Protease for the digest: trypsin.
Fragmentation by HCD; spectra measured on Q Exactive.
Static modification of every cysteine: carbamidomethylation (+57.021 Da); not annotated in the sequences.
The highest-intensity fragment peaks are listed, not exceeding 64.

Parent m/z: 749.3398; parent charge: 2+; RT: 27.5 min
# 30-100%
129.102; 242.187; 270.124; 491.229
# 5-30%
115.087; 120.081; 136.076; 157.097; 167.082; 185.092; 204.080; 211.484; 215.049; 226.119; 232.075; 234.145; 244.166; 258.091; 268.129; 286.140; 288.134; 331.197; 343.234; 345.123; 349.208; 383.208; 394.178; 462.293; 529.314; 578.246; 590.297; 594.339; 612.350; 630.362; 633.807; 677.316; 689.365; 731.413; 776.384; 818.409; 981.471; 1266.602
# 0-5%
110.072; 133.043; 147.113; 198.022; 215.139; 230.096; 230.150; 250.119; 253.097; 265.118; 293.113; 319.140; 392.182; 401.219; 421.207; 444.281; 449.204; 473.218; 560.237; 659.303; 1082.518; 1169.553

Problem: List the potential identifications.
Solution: ACPSTYEVVPCSK
Conf.: 0.99

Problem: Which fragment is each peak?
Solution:
m/z 491.23: y(4)
m/z 129.10: y(1)-18
m/z 232.08: b(2)
m/z 268.13: PST-18 internal
m/z 204.08: a(2)
m/z 590.30: y(5)
m/z 677.32: PSTYEV internal
m/z 578.25: PSTYE internal
m/z 818.41: y(7)
m/z 689.37: y(6)
m/z 286.14: PST internal
m/z 394.18: y(3)
m/z 1266.60: y(11)
m/z 981.47: y(8)
m/z 234.15: y(2)
m/z 136.08: imm(Y)
m/z 633.81: y(11)^2
m/z 345.12: CPS internal
m/z 1082.52: y(9)
m/z 1169.55: y(10)
m/z 392.18: YEV internal
m/z 147.11: y(1)
m/z 473.22: y(4)-18
m/z 133.04: imm(C(cam))
m/z 449.20: PSTY internal

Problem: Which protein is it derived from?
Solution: SCO-spondin (BOX15_Mlig000138g1, A0A267FNX5), residues 4632 to 4644 (not unique: other genes encoding it, 6).

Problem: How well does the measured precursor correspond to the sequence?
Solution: The m/z calculates to 749.3393, so the error is +0.7 ppm.

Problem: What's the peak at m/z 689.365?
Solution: The peak at m/z 689.365 is y(6): the last 6 residues (VVPCSK), charge 1+.

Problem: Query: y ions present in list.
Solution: y1, y2, y3, y4, y5, y6, y7, y8, y9, y10 and y11.